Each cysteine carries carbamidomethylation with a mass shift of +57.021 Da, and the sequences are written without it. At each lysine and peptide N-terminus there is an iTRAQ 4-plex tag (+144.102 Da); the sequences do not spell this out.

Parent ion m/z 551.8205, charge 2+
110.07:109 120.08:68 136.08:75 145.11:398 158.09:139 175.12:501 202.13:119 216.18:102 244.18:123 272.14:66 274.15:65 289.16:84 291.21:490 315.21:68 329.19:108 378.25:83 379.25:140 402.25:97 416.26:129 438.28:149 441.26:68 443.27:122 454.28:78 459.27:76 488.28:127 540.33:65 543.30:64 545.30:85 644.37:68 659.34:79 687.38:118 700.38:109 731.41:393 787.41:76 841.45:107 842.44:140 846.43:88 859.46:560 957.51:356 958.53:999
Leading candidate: VQSVEQIR, very strong, 99%
Modified residues: only the fixed ones; Chemical formula: C44[13C]3H83N14[15N]O15; Error: +0.0 ppm; Share of listed intensity explained: 46%; Backbone bonds with an ion: 6 of 7; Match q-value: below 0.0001; Precursor neutral mass: 1101.626 Da
Ion assignments: 175.12 [y(1)]; 416.26 [y(3)]; 545.30 [y(4)]; 644.37 [y(5)]; 731.41 [y(6)]; 859.46 [y(7)]; 244.18 [b(1)]; 459.27 [b(3)]; 687.38 [b(5)]; 158.09 [y(1)-17]; 841.45 [y(7)-18]; 842.44 [y(7)-17]; 441.26 [b(3)-18]; 540.33 [b(4)-18]; 216.18 [a(1)]; 543.30 [p-17(2+)]; 145.11 [intact tag]

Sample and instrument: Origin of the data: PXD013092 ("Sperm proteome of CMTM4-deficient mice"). Sample from Mus musculus. The sample: material: sperm; itraq mix: Cmtm4 knockout and wild type. Digestion was done with trypsin. Instrument of acquisition: Q Exactive.